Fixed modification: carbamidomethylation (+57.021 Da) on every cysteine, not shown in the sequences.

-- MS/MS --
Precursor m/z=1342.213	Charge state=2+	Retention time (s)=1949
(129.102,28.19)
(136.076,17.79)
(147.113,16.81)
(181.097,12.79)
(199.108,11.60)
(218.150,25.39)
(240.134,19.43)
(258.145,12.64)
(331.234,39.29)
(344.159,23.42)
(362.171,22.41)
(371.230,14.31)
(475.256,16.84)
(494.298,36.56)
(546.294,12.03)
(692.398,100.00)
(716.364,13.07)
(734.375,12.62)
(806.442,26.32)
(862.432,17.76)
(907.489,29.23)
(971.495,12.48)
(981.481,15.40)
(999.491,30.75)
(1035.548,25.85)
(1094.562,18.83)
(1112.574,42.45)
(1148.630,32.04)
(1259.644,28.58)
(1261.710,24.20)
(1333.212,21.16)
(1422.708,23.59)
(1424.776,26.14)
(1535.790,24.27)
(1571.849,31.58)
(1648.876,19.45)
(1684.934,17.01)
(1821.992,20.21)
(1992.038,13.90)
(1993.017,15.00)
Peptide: EKLEAYQHLFYLLQTNPTYLAK (99%)
Modified residues: none; Molecular formula: C127H191N29O35; Matched intensity: 98%; Backbone bonds with an ion: 17 of 21; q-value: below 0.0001; Species: Homo sapiens; Measured neutral mass: 2682.411 Da; Stretches of unproven order: E1-K2, E4-Y6, P17-T18
Assigned peaks: 147.113 = y1, 218.150 = y2, 331.234 = y3, 494.298 = y4, 692.398 = y6, 806.442 = y7, 907.489 = y8, 1035.548 = y9, 1148.630 = y10, 1261.710 = y11, 1424.776 = y12, 1571.849 = y13, 1684.934 = y14, 1821.992 = y15, 258.145 = b2, 371.230 = b3, 734.375 = b6, 862.432 = b7, 999.491 = b8, 1112.574 = b9, 1259.644 = b10, 1422.708 = b11, 1535.790 = b12, 1648.876 = b13, 1992.038 = b16, 129.102 = y1-18, 240.134 = b2-18, 716.364 = b6-18, 981.481 = b8-18, 1094.562 = b9-18, 971.495 = a8, 1333.212 = precursor-18^2, 181.097 = internal PT-18, 199.108 = internal PT, 344.159 = internal QTN, 362.171 = internal PTY, 475.256 = internal PTYL, 546.294 = internal PTYLA, 136.076 = imm. Y

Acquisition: Species sampled: Homo sapiens. Sample conditions: strain: Panc-1; material: pancreatic ductal adenocarcinoma cells; treatment: pull-down with bait Flag-PAI-1; extract: anti-Flag immunoprecipitate. Digested with trypsin. Instrument: Q Exactive Plus; fragmentation: HCD.